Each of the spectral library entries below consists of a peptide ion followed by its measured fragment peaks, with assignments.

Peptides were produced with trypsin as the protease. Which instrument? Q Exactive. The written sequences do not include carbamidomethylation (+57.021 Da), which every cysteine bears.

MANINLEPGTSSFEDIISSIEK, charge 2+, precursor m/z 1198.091
175.090	1	a2
186.088	1	internal AN
198.926	2	?
200.139	4	internal NI-CO
203.085	3	b2
228.134	9	internal NI
258.146	1	y2-H2O
276.155	2	y2
299.172	2	internal ANI
317.128	21	b3
325.151	1	?
341.219	2	internal INL
342.178	3	internal NIN
357.177	3	internal NLE
385.192	3	?
386.991	1	?
387.020	3	?
389.239	1	y3
402.218	7	a4
430.213	4	b4
476.272	2	y4
482.207	2	?
499.234	3	?
510.204	2	?
514.234	1	?
526.300	2	?
527.229	5	b5-NH3
544.255	4	b5
547.289	2	?
559.254	3	?
563.304	11	y5
577.262	2	internal PGTSSF
612.316	1	?
623.287	2	?
638.314	1	?
640.311	5	b6-NH3
656.270	1	?
657.340	5	b6
676.389	8	y6
688.295	1	?
706.305	6	?
741.361	2	?
752.329	4	?
768.371	3	b7-H2O
769.357	5	b7-NH3
775.321	2	?
786.380	4	b7
789.474	8	y7
803.319	5	?
821.330	16	?
888.399	1	?
904.501	5	y8
906.421	2	?
916.403	4	?
934.415	12	?
1029.485	2	?
1033.537	3	y9
1047.498	10	?
1116.515	2	?
1135.542	1	?
1180.609	3	y10
1185.542	2	?
1203.549	1	?
1267.640	6	y11
1316.633	5	?
1354.678	4	y12
1455.733	2	y13
1463.688	2	?
1512.734	6	y14
1548.050	6	?
1574.769	1	?
1591.774	5	y15-H2O
1593.769	1	?
1609.797	100	y15
1612.776	1	?
1720.816	7	y16-H2O
1738.841	11	y16
1740.837	2	?
1851.919	4	y17
1964.960	1	?
1965.945	4	?
Chance of being right: 0.99